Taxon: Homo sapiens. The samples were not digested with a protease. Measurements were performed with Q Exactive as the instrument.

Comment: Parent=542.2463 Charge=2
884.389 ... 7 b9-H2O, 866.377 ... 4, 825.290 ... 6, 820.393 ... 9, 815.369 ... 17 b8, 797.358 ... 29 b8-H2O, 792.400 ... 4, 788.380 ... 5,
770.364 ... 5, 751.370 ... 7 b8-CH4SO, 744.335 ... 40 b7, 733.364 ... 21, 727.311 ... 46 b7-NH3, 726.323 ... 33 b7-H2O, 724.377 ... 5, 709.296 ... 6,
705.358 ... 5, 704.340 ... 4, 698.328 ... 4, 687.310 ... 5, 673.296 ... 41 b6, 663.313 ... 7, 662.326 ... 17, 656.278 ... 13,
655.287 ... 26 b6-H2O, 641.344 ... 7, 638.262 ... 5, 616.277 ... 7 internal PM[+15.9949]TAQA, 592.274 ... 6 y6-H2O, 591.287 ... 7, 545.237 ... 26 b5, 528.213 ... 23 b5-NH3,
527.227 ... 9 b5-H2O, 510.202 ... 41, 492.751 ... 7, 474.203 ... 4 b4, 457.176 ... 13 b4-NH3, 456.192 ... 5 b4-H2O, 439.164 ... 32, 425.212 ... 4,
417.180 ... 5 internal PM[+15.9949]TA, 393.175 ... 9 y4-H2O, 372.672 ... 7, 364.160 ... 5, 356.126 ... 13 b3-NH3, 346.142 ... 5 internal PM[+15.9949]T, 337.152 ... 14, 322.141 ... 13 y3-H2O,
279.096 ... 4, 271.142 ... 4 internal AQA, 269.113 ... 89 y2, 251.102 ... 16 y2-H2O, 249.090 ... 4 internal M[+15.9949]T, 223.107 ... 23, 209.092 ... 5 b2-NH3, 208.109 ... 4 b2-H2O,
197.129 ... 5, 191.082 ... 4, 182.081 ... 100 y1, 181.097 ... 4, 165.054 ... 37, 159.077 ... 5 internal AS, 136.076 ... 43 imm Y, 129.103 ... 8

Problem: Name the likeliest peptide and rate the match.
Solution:
1) QPM[+15.9949]TAQAASY, probability 0.99

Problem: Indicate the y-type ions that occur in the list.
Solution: y1 and y2.

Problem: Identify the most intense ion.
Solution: It is y1 at m/z 182.081: the last residue (Y), charge 1+.

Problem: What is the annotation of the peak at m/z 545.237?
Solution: m/z: 545.237 | Ion: b5 | Description: the first 5 residues (QPMTA), charge 1+